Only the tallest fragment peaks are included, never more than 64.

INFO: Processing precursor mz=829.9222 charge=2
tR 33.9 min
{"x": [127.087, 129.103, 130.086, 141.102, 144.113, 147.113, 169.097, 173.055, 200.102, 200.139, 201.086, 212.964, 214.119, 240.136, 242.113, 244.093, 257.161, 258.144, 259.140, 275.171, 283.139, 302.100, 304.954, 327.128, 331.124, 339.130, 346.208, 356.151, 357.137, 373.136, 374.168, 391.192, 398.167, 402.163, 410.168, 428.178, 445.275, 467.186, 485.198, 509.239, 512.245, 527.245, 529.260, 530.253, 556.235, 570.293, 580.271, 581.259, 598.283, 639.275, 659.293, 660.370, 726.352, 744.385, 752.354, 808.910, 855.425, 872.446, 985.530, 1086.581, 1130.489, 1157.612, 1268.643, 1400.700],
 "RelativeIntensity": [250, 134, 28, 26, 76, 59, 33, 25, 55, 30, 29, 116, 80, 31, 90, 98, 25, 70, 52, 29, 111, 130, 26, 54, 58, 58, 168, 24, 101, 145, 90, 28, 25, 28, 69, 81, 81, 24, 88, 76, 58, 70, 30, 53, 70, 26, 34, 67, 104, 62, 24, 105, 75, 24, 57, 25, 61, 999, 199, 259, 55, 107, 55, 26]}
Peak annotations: [(872.446, "y8+"), (1086.581, "y10+"), (985.530, "y9+"), (346.208, "y3+"), (129.103, "y1-H2O+"), (1157.612, "y11+"), (660.370, "y6+"), (598.283, "int. PDNTVA"), (357.137, "b3-NH3+"), (244.093, "int. DQ"), (242.113, "b2-NH3+"), (374.168, "b3+"), (485.198, "b4-NH3+"), (428.178, "int. PDNT"), (445.275, "y4+"), (144.113, "a1+"), (527.245, "int. PDNTV"), (556.235, "b5-NH3+"), (258.144, "y2-NH3+"), (855.425, "y8-NH3+"), (147.113, "y1+"), (331.124, "int. SDQ"), (200.102, "int. QA"), (1268.643, "y12-NH3+"), (327.128, "int. PDN"), (259.140, "b2+"), (275.171, "y2+"), (402.163, "int. SDQA"), (130.086, "y1-NH3+"), (1400.700, "y13+"), (257.161, "y2-H2O+"), (356.151, "b3-H2O+")]
Putative peptide: K[Carbamyl]SDQATLPDNTVAQK
Assignment confidence: 90%
Modifications: carbamylation on K1; Chemical formula: C68H115N21O27; Calculated mass: 1657.8271 Da; Error: +1.6 ppm; Share of listed intensity explained: 65%; Bonds covered: 11 of 14; Species: Dreissena polymorpha; Residues whose order the peaks leave open: K1-S2, P8-D9, N10-T11

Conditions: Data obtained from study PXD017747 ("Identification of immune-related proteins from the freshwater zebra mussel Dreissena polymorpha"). The biological material was derived from Dreissena polymorpha. Enzymatic digestion was performed using trypsin. The mass spectrometer used for acquisition was Q Exactive HF.